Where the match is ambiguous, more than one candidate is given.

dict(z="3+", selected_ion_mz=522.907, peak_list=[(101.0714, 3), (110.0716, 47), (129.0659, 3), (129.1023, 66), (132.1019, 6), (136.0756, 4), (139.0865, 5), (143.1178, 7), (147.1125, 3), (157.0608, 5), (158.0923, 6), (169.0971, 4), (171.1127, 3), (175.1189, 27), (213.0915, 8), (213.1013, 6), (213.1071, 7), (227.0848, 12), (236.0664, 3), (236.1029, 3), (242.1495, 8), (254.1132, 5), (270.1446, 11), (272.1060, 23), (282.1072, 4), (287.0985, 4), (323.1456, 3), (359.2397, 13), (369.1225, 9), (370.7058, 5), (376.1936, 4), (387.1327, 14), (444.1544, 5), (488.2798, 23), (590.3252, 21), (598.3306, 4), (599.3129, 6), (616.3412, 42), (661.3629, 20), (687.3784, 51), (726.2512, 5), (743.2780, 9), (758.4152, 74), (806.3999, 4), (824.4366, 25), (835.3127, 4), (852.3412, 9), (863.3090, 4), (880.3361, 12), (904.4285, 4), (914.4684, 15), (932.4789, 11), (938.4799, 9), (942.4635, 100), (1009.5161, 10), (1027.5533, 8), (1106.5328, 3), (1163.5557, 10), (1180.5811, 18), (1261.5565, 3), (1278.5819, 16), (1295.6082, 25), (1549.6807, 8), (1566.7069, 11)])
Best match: C[Pyro-carbamidomethyl]KDGNANHAQEALR, probability 0.75
Measured neutral mass: 1565.699 Da
Peak assignments:
| m/z | ion |
|---|---|
| 687.3784 | y6 |
| 110.0716 | immonium H |
| 616.3412 | y5 |
| 175.1189 | y1 |
| 824.4366 | y7 |
| 1295.6082 | y12 |
| 488.2798 | y4 |
| 272.1060 | b2 |
| 1180.5811 | y11 |
| 1278.5819 | y12-NH3 |
| 387.1327 | b3 |
| 359.2397 | y3 |
| 880.3361 | b8 |
| 1566.7069 | precursor |
| 1163.5557 | y11-NH3 |
| 1009.5161 | y9 |
| 938.4799 | y8 |
| 852.3412 | a8 |
| 743.2780 | b7 |
| 369.1225 | b3-H2O |
| 599.3129 | y5-NH3 |
| 158.0923 | y1-NH3 |
| 444.1544 | b4 |
| 726.2512 | b7-NH3 |
| 287.0985 | internal-DGN |
| 863.3090 | b8-NH3 |
| 598.3306 | y5-H2O |
| 1106.5328 | y10-NH3 |
| 323.1456 | internal-ANH |
| 101.0714 | immonium Q |

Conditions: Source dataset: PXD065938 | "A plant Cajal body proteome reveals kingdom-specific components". The material is from Nicotiana benthamiana. The sample: material: leaf; extract: streptavidin-enriched biotinylated proteins; treatment: biotin labelling; method: Q Exactive HF, top7; pooled peak list. Proteolysis was carried out with trypsin. Note that fragments of known charge are reported as if singly charged.